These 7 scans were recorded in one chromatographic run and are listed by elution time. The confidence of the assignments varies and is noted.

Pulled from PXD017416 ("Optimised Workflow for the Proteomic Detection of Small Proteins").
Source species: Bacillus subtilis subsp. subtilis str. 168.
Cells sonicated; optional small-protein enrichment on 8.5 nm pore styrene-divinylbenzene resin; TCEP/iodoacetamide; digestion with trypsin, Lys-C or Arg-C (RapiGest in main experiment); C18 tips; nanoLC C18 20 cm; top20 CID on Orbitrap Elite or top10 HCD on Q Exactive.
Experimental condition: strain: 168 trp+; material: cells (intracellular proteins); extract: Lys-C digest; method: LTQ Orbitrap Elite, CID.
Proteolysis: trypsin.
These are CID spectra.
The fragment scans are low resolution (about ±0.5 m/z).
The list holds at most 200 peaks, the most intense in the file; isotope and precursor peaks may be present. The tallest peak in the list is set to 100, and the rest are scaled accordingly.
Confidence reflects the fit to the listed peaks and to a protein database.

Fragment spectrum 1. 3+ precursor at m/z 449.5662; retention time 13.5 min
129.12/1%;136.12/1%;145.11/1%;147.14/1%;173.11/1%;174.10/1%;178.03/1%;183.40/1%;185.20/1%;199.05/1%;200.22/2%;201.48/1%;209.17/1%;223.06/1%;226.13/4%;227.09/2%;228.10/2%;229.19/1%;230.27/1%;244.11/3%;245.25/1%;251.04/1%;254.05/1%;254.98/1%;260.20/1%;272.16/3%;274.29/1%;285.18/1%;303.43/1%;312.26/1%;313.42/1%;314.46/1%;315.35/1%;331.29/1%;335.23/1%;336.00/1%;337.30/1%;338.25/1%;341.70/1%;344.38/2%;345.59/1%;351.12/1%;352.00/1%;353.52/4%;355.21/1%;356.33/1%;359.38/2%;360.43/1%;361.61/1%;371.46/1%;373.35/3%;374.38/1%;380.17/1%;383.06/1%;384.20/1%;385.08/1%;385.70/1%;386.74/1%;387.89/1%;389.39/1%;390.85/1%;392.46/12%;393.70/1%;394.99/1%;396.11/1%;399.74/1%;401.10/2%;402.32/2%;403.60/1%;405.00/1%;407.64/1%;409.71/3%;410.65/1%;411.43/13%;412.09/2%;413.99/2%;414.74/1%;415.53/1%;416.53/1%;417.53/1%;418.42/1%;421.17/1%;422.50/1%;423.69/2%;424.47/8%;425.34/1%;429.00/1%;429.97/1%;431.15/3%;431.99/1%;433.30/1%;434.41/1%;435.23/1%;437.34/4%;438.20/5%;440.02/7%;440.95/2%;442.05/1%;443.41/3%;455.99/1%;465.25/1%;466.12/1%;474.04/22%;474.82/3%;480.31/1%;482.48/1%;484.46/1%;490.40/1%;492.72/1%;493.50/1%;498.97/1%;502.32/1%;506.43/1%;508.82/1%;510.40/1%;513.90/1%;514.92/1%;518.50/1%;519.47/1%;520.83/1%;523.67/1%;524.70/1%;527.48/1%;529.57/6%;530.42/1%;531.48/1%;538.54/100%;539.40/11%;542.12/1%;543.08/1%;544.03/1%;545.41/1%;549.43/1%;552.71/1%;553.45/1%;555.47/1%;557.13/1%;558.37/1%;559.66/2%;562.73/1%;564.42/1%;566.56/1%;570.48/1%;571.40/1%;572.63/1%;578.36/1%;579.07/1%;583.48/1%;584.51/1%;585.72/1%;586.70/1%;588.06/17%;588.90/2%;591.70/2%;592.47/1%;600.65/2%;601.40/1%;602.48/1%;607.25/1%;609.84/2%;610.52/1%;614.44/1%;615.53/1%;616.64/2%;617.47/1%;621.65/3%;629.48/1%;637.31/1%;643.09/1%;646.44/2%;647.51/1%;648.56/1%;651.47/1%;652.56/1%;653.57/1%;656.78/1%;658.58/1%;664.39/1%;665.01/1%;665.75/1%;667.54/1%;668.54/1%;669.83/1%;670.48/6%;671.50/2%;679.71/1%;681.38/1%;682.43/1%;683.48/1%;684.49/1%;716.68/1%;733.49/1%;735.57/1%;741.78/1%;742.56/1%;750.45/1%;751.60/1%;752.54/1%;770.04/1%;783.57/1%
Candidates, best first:
1. DGVEVC[Carbamidomethyl]REVRK	99%
Modified residues: carbamidomethylation on C6
Error: -0.3 ppm
Explained intensity: 48%
Interpreted peaks:
a3: 244.11
b3: 272.16
y5 2+: 344.38
y9 3+: 392.46
y3: 402.32
y10 3+: 411.43
y6 2+: 424.47
y7 2+: 474.04
y8 2+: 538.54
y9 2+: 588.06

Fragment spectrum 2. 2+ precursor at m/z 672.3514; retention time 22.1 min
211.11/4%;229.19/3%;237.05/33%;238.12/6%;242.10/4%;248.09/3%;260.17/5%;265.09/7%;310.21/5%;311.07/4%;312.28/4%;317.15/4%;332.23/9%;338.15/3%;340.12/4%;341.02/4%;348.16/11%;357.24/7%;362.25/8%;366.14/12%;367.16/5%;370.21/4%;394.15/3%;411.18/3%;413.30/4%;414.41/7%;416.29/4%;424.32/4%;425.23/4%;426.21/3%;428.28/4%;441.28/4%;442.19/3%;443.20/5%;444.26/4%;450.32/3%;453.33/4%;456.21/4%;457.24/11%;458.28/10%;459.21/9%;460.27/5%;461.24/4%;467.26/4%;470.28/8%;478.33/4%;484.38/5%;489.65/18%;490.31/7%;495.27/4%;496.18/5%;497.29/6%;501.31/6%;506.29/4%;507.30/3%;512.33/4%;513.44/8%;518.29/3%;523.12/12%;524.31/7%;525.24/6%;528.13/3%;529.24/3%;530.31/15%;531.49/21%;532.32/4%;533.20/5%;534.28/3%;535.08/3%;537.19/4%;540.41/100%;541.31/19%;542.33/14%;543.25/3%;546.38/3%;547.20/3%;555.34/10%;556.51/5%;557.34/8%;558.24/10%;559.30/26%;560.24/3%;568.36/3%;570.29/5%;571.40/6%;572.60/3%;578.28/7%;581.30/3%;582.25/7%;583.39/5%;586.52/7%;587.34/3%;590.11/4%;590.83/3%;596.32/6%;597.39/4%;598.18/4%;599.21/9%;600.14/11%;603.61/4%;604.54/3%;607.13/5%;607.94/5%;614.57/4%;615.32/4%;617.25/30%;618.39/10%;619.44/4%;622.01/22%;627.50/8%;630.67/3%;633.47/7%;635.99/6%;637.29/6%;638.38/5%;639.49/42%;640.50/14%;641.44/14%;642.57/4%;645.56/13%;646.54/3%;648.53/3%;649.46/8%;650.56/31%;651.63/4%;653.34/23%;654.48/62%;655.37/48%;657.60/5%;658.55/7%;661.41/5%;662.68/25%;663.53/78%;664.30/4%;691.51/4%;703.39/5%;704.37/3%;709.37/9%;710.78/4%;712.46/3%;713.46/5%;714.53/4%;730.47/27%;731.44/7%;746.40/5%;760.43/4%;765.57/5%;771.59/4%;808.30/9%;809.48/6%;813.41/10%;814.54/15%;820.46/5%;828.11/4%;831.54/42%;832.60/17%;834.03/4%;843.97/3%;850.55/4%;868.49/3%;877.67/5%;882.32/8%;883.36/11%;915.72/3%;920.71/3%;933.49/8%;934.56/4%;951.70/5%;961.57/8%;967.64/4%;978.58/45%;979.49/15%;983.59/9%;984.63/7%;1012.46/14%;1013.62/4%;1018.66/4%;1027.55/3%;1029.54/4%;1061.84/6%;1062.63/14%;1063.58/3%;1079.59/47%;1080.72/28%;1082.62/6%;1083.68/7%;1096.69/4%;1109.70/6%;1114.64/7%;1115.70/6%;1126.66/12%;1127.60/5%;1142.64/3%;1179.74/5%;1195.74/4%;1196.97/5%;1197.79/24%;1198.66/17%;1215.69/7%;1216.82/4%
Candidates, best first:
1. TYTFTIRENAK	99%
Modified residues: none
Error: +0.1 ppm
Explained intensity: 34%
Interpreted peaks:
a2: 237.05
b2: 265.09
y3: 332.23
b3-H2O: 348.16
b3: 366.14
b4-H2O: 495.27
y9 2+: 540.41
b5-H2O: 596.32
y5: 617.25
y5 M+1: 618.39
y10 2+: 622.01
p-H2O 2+: 663.53
b6-H2O: 709.37
y6-H2O: 712.46
y6: 730.47
y6 M+1: 731.44
y7: 831.54
y7 M+1: 832.60
y8: 978.58
y8 M+1: 979.49
b8: 1012.46
b8 M+1: 1013.62
y9-NH3: 1062.63
y9-NH3 M+1: 1063.58
y9: 1079.59
y9 M+1: 1080.72
b9: 1126.66
b9 M+1: 1127.60

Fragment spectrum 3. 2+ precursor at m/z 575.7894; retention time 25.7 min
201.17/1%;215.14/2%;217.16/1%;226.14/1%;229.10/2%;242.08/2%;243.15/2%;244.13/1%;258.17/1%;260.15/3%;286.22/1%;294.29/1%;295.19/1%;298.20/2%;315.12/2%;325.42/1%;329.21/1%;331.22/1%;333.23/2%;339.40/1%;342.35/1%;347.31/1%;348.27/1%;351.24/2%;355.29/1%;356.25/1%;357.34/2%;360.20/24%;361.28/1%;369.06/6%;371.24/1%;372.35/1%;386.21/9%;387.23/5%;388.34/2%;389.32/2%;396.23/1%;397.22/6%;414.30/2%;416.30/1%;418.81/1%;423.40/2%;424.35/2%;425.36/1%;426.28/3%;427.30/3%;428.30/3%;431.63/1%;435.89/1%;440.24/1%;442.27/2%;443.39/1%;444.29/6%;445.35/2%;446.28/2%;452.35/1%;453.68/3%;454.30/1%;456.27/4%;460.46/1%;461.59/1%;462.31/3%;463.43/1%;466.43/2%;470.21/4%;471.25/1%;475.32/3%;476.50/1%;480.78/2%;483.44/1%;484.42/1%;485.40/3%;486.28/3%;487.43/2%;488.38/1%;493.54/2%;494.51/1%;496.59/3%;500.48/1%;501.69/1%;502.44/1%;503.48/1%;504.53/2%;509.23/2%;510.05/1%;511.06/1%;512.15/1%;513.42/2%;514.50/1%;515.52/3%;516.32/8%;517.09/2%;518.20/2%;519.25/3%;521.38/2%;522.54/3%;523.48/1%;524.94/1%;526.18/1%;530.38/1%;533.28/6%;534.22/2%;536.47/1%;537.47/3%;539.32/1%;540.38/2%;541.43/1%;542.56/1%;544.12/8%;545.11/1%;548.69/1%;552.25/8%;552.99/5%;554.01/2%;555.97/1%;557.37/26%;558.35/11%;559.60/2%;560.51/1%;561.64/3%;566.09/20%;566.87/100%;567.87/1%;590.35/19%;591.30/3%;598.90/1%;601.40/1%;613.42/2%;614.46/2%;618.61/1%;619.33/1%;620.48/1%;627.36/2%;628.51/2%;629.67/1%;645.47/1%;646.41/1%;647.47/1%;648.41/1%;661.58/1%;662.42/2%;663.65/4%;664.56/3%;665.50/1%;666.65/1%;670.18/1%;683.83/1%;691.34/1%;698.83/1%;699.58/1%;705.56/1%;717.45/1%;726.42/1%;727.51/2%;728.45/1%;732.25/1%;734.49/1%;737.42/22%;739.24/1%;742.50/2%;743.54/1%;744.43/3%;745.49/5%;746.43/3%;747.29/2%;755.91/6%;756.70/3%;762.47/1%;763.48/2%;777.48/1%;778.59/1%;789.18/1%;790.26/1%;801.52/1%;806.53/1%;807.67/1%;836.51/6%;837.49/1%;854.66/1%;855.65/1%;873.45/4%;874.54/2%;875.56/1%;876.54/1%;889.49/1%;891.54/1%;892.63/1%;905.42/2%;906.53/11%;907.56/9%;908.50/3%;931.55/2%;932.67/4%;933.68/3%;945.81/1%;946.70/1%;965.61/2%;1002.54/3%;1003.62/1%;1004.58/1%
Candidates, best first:
1. QGEVFGSGEIK	99%
Modified residues: none
Error: -2.0 ppm
Explained intensity: 36%
Interpreted peaks:
y2: 260.15
b3-NH3: 298.20
y7-H2O 2+: 360.20
a4: 386.21
b4-NH3: 397.22
y5-NH3: 516.32
b5-NH3: 544.12
b5-NH3 M+1: 545.11
p-H2O 2+: 566.87
y6: 590.35
y6 M+1: 591.30
y7: 737.42
b8-H2O: 744.43
y8: 836.51
y8 M+1: 837.49
b9-H2O: 873.45
b9-H2O M+1: 874.54

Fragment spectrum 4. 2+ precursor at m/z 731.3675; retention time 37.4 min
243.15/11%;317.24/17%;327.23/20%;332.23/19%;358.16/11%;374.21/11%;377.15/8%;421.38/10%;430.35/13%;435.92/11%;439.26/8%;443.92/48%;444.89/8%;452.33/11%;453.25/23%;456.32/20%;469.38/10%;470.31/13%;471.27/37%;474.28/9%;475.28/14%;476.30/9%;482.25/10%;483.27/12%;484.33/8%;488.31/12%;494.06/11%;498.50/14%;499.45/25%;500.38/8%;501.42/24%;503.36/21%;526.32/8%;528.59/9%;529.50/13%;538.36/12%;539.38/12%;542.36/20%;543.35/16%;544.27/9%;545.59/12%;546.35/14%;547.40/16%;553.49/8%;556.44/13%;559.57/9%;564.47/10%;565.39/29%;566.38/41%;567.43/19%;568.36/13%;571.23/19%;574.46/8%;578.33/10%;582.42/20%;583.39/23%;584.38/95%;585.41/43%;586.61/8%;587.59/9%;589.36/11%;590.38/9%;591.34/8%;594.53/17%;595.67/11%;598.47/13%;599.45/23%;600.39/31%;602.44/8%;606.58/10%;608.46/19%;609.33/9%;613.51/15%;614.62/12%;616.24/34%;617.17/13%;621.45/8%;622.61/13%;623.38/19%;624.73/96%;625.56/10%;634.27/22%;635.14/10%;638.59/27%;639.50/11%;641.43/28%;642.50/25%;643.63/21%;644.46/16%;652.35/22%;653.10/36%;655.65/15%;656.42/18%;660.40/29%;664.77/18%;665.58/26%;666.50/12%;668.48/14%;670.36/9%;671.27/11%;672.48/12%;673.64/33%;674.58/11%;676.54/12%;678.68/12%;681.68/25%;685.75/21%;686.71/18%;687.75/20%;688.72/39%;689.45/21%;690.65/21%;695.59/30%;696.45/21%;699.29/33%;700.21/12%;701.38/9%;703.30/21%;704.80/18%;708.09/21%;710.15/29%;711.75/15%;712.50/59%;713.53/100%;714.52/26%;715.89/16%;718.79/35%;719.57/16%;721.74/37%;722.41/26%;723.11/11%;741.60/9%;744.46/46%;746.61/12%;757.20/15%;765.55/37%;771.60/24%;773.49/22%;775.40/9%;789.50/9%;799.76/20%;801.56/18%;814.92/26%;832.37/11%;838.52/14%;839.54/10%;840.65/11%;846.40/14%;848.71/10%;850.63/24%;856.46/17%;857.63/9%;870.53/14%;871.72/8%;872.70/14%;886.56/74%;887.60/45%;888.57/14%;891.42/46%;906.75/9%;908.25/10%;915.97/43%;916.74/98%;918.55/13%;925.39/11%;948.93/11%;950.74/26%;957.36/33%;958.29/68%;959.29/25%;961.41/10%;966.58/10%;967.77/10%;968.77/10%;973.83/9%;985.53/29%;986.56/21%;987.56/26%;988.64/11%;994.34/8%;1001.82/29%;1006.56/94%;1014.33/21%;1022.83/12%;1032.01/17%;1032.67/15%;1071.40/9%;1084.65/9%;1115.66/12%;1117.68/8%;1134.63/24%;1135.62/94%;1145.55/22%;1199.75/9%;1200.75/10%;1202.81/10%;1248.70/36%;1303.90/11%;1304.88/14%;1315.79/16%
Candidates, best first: no peptide assigned

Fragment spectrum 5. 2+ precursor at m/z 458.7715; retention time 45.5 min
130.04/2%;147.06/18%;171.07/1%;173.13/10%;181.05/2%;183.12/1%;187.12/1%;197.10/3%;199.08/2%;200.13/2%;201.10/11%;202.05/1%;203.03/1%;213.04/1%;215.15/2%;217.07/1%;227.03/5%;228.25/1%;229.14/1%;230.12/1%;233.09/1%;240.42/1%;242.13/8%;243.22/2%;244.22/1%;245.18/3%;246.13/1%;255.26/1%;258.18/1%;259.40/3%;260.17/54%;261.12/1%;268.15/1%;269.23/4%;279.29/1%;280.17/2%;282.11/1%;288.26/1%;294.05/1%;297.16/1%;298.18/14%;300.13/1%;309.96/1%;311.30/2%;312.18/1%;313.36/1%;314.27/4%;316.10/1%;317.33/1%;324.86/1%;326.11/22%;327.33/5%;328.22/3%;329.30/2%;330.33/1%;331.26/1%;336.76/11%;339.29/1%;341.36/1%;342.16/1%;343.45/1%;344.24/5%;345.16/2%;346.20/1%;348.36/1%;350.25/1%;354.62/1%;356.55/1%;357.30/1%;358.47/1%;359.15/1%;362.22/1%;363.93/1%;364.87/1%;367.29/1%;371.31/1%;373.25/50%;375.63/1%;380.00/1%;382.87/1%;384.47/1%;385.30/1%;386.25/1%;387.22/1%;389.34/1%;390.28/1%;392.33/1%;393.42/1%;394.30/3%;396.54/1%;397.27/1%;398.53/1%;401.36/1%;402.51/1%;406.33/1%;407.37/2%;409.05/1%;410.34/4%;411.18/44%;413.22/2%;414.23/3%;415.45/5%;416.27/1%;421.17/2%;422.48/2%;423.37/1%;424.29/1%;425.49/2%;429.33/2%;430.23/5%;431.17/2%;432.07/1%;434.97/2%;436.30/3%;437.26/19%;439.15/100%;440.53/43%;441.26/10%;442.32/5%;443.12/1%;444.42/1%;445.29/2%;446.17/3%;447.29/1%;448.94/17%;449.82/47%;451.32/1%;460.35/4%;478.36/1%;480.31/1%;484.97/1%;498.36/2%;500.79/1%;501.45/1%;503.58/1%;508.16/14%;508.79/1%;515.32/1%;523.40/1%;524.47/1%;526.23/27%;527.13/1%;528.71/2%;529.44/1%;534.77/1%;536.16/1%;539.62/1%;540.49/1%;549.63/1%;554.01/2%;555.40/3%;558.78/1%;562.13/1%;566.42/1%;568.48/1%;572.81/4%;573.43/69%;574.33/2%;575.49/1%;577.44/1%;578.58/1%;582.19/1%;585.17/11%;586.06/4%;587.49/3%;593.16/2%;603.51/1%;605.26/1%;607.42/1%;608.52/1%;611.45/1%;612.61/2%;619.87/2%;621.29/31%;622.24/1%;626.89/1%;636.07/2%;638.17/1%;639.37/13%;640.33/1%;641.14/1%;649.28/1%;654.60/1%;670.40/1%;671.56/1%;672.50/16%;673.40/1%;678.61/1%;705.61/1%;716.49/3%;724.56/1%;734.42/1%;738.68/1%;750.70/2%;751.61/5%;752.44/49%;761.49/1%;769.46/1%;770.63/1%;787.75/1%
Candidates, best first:
1. EDVLSILK	85%
Modified residues: none
Error: +0.8 ppm
Explained intensity: 53%
Interpreted peaks:
y1-NH3: 130.04
y1: 147.06
b2-H2O: 227.03
y2-H2O: 242.13
b2: 245.18
y2: 260.17
b3-H2O: 326.11
y6 2+: 336.76
b3: 344.24
y3: 373.25
y7 2+: 394.30
b4-H2O: 439.15
p-H2O 2+: 449.82
b5-H2O: 526.23
b5-H2O M+1: 527.13
y5-H2O: 555.40
y5: 573.43
y5 M+1: 574.33
b6-H2O: 639.37
b6-H2O M+1: 640.33
y6: 672.50
y6 M+1: 673.40
b7-H2O: 752.44

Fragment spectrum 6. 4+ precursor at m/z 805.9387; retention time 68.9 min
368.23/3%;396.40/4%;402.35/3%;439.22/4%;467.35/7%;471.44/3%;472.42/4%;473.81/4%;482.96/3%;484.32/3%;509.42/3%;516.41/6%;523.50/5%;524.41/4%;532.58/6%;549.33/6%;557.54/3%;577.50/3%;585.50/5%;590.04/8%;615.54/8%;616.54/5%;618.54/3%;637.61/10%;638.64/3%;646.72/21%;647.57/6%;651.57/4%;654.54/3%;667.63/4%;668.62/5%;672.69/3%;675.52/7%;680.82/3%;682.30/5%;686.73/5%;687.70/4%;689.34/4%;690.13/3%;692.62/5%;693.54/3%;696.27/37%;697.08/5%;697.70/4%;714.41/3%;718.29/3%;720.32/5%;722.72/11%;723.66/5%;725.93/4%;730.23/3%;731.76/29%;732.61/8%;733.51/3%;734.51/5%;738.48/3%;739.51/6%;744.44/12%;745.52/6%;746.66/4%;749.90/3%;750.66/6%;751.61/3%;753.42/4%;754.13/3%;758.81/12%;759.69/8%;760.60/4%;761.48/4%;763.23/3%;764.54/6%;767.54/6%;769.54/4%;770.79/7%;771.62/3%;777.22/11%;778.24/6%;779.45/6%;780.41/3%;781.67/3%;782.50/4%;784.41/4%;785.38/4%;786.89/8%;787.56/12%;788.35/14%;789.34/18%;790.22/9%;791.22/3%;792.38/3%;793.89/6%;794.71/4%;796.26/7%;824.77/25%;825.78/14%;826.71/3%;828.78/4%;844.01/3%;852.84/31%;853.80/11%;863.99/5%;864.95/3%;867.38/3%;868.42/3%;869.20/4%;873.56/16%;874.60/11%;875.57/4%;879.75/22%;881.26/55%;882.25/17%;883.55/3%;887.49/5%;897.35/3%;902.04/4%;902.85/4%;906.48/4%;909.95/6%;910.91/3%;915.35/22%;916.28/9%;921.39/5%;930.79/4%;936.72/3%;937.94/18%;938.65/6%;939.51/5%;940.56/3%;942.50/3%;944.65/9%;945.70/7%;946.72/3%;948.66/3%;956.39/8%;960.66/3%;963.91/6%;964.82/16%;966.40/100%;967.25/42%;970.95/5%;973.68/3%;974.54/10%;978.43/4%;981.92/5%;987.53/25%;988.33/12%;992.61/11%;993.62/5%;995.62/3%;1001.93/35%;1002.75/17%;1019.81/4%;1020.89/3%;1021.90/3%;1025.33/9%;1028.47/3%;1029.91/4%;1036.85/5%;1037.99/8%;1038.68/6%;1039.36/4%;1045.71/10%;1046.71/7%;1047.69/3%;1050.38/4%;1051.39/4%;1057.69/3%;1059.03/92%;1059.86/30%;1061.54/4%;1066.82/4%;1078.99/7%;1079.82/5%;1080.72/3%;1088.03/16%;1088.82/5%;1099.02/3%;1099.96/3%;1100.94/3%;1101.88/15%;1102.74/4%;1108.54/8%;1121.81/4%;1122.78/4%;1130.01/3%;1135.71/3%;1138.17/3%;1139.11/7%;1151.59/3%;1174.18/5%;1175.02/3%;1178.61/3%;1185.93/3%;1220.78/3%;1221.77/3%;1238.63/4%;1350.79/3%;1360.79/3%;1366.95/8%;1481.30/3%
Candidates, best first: no peptide assigned

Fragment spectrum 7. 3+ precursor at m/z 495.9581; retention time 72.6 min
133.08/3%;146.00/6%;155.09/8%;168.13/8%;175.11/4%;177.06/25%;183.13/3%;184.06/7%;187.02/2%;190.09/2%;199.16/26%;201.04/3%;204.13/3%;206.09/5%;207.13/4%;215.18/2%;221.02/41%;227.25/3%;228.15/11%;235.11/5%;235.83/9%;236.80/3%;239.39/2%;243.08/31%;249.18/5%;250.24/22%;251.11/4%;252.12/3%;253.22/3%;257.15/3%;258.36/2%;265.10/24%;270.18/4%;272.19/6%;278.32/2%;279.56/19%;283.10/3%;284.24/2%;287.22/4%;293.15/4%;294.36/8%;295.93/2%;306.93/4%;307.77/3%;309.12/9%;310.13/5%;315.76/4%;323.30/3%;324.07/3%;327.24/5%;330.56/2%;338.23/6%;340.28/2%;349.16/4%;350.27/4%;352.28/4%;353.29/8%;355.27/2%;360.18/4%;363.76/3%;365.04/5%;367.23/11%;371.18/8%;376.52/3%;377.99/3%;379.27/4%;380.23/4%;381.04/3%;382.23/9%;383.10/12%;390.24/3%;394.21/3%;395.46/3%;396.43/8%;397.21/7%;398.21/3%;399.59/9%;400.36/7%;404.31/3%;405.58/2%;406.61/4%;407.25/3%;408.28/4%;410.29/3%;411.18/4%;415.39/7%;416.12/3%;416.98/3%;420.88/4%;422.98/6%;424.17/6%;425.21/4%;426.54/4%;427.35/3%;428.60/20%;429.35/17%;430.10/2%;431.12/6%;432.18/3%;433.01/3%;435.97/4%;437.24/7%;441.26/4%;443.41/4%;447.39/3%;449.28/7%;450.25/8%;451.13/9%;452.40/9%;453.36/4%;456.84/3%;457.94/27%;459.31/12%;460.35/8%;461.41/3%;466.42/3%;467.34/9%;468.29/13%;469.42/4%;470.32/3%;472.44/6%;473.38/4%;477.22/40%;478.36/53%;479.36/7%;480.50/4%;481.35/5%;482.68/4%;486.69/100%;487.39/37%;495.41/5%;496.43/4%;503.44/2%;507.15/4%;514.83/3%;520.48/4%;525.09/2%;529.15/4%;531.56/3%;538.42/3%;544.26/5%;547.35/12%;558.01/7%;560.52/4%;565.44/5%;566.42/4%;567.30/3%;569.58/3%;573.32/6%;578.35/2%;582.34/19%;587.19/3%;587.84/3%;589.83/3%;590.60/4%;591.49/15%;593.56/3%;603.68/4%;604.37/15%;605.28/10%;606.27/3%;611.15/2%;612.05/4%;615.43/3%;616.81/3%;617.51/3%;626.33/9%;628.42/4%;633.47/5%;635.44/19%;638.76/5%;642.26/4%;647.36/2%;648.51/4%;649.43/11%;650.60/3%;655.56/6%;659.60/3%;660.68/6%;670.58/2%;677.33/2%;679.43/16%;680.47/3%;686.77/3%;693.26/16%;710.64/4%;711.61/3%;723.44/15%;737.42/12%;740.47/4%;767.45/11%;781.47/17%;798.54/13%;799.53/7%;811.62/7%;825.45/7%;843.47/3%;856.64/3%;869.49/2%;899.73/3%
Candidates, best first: none found